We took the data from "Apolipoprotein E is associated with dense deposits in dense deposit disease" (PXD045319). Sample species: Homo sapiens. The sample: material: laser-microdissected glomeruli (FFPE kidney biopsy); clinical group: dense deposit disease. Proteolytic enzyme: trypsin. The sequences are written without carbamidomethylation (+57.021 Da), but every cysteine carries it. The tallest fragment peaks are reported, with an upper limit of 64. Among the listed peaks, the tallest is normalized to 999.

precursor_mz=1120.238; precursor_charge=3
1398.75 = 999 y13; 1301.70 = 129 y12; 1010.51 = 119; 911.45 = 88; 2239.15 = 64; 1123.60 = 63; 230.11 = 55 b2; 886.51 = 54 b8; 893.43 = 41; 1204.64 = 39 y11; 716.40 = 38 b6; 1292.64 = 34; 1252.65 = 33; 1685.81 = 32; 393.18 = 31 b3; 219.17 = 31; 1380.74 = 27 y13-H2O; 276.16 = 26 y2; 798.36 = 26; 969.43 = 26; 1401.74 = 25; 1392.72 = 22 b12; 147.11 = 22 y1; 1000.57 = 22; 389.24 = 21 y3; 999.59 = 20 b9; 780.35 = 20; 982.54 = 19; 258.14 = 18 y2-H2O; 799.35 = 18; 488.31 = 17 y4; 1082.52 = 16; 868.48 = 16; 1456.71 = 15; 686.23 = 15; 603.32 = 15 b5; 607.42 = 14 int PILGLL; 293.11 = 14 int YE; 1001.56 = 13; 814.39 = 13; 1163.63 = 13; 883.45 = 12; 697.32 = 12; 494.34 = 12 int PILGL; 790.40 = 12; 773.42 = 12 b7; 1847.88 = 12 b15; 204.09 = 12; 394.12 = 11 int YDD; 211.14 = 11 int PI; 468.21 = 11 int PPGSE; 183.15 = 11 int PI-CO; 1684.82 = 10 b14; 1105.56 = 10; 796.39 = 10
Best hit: TQYPILGLLYDDYEYIPPGSETQTIVIEK - confident, 99%
Chemical formula: C156H236N32O50; Calculated mass: 3357.6908 Da; Intensity explained: 67%; Bonds covered: 17 of 28; Species: Homo sapiens